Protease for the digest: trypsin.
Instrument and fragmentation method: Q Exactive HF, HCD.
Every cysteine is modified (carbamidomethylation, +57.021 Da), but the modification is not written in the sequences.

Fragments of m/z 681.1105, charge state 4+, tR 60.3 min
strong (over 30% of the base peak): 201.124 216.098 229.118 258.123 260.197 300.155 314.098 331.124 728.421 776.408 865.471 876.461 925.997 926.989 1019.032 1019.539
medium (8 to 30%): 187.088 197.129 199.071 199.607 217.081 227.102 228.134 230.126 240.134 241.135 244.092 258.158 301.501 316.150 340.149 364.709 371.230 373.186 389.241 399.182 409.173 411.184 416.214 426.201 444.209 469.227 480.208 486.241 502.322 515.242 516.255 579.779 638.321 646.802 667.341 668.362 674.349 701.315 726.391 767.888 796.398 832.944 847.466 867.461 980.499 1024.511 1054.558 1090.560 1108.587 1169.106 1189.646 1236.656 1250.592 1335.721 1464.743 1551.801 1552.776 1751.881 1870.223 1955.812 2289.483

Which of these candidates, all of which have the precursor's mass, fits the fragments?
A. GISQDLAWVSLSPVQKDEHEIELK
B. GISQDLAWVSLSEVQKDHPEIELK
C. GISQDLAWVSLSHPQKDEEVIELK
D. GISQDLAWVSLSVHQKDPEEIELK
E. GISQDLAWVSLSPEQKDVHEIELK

GISQDLAWVSLSEVQKDHPEIELK (B). Totals of matched b and y ions: 11 for A, 19 for B, 11 for C, 11 for D and 11 for E.

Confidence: 0.99
Assigned peaks: 331.124 = internal-SQD, 876.461 = y_15++, 728.421 = y_6+, 925.997 = y_16++, 1019.539 = y_17++ 13C, 776.408 = y_13++, 260.197 = y_2+, 865.471 = y_7+, 1019.032 = y_17++, 300.155 = internal-DLA, 980.499 = y_8+, 1236.656 = y_10+, 1054.558 = y_18++, 1108.587 = y_9+, 444.209 = internal-ISQD, 389.241 = y_3+, 668.362 = y_11++, 867.461 = y_15-H2O++, 502.322 = y_4+, 1335.721 = y_11+, 469.227 = internal-PEIE, 1464.743 = y_12+, 847.466 = y_7-H2O+, 1551.801 = y_13+, 371.230 = y_3-H2O+, 667.341 = b_7-H2O+, 316.150 = internal-SEV, 240.134 = b_3-H2O+, 767.888 = y_13-NH3++, 364.709 = y_6++, 832.944 = y_14++, 373.186 = internal-WVS